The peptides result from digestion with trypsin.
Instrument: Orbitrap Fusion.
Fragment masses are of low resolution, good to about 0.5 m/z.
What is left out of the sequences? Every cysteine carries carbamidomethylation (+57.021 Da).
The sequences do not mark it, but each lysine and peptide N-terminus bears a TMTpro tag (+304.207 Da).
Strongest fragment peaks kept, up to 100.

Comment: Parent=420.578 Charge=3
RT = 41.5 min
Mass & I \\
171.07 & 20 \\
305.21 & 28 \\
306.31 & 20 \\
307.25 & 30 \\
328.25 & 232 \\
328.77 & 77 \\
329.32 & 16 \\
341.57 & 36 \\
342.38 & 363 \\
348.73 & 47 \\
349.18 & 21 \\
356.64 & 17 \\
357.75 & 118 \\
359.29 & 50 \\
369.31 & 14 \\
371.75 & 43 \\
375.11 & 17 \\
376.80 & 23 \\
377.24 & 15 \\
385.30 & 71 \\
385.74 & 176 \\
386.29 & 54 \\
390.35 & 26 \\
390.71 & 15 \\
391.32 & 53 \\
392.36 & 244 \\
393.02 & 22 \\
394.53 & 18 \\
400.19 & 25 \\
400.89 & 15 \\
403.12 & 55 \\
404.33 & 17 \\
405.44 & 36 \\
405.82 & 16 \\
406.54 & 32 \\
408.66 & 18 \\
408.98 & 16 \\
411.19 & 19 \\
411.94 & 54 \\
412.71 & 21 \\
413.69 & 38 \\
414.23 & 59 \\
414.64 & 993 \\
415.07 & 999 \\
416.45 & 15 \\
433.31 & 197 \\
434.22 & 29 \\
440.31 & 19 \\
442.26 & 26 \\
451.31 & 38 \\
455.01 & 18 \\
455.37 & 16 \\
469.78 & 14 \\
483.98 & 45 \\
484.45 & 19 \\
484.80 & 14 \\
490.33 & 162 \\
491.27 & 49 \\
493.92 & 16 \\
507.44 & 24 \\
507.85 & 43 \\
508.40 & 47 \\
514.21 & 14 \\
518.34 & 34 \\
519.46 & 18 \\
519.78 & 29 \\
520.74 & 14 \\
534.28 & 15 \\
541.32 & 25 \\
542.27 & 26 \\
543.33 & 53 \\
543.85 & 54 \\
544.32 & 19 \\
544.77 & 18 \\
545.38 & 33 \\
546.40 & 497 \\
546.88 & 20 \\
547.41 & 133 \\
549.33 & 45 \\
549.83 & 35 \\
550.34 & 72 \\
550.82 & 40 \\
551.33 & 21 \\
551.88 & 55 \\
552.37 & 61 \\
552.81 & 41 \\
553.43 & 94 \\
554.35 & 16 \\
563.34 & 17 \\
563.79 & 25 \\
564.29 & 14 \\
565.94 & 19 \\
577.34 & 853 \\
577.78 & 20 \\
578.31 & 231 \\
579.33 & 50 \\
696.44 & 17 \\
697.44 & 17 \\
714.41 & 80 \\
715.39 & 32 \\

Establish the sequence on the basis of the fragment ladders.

The precursor at m/z 420.578, charge 3+, has a neutral mass of 1258.712 Da.

y ladder as read from the C-terminus, with water plus a proton (19.018) as the base:
y? 359.29: +340.27 = residues left unassigned
y? 490.33: +131.04 = M
y? 577.34: +87.01 = S
y? 714.41: +137.07 = H
Delta mass, final y ion to intact peptide (MH+): 545.31 = a gap that fits L/I + Q, after taking off the terminal +304.21 (order open)

b series, reading in from the N-terminus, initial value a proton (1.007):
b1 433.31: +432.30 = Q with the terminal +304.21
b2 546.40: +113.09 = L/I

Sequence with mass gaps: QLHSM[340.27 Da]. Read L as L or I.

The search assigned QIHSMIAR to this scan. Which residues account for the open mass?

IAR weighs 340.222, for the gap of 340.27.
The whole peptide comes to 1258.714 Da, against 1258.712 measured.

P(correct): 99%
Peak annotations: 359.29 [y3], 490.33 [y4], 577.34 [y5], 714.41 [y6], 357.75 [y6^2+], 433.31 [b1], 546.40 [b2], 342.38 [b3^2+], 385.74 [b4^2+], 518.34 [a2], 434.22 [b1 M+1], 491.27 [y4 M+1], 715.39 [y6 M+1]